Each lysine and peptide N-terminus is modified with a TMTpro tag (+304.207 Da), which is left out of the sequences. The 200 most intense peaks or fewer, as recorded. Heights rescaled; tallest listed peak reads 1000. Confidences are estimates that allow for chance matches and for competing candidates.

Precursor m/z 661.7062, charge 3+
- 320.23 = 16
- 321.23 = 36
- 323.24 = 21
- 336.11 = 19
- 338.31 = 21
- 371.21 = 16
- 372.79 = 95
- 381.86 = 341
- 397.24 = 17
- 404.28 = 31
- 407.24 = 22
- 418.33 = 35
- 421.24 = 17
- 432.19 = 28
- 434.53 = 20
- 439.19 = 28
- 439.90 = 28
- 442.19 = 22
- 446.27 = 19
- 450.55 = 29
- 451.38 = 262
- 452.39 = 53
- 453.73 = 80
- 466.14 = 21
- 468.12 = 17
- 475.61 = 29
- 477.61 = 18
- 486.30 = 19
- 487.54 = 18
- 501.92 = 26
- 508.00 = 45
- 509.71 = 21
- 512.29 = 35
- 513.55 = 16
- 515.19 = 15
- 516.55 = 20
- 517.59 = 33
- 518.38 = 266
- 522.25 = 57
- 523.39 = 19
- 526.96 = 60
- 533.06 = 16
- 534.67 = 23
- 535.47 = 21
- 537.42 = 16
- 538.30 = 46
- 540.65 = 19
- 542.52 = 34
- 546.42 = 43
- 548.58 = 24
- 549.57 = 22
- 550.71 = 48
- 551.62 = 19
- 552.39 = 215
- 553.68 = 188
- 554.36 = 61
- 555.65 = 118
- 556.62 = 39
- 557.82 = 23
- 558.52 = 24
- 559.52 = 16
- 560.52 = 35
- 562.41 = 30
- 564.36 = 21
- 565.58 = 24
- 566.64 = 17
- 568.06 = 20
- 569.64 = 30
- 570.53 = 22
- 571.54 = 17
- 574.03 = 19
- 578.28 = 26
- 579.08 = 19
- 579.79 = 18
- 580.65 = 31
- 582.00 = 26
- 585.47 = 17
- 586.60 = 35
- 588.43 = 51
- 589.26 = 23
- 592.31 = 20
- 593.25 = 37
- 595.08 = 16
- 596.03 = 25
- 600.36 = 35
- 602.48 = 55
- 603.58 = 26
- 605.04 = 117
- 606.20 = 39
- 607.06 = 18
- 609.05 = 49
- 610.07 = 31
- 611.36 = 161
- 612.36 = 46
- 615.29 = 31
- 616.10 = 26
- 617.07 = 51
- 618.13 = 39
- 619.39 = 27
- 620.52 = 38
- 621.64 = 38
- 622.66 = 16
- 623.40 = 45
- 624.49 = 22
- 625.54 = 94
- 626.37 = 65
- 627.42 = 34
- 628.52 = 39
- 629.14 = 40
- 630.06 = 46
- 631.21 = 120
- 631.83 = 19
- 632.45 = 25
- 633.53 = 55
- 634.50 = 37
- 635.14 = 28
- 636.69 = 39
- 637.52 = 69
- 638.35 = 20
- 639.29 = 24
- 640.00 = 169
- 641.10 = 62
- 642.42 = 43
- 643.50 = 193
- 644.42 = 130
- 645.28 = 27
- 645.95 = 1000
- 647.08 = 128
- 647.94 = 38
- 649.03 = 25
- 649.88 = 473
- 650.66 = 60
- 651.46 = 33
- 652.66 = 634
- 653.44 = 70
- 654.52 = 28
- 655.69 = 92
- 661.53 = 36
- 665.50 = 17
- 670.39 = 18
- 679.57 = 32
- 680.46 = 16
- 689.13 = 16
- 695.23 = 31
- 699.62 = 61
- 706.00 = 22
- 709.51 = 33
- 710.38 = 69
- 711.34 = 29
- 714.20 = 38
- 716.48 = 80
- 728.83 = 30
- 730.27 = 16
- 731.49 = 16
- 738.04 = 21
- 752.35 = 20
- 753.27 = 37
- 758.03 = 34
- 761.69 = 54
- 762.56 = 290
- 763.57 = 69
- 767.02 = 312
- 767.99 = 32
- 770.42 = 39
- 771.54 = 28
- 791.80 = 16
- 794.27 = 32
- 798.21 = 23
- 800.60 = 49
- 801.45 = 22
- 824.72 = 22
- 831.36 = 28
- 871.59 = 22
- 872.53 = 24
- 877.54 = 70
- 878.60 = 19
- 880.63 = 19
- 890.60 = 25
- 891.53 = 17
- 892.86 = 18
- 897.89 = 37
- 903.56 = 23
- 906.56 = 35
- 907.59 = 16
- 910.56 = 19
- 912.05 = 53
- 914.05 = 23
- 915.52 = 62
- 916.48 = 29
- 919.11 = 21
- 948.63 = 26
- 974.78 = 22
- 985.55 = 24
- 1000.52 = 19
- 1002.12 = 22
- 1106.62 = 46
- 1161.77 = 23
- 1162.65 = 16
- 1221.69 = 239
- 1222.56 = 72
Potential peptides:
- YQNPVEADPLTK	almost certain
Modified residues: only the fixed ones; Formula: C77[13C]14H145N17[15N]4O27; Precursor error: -0.1 ppm; Explained intensity: 25%; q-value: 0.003; Observed mass: 1982.097 Da; Order not shown by the fragments: Y1-N3, P4-V5, P9-L10
Assigned peaks:
y(4)++ 381.86
b(11)++ 767.02
y(4)+ 762.56
b(6)++ 518.38
y(1)+ 451.38
b(8)+ 1221.69
y(2)+ 552.39
b(7)++ 553.68
b(8)++ 611.36
b(8)+ isotope 1222.56
y(5)+ 877.54
b(3)+ 710.38
y(4)+ isotope 763.57
y(1)+ isotope 452.39
b(7)+ 1106.62
b(5)+ 906.56
b(3)+ isotope 711.34
y(6)+ 948.63
y(5)+ isotope 878.60
b(5)+ isotope 907.59

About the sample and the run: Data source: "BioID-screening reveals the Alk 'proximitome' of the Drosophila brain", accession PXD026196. organism=Drosophila melanogaster. Conditions of this sample: material: larval brain; extract: streptavidin pull-down of biotinylated proteins. The sample was digested using trypsin. The fragmentation method was CID, and the measurements were made on Orbitrap Fusion Lumos. Fragment masses are of low resolution, good to about 0.5 m/z.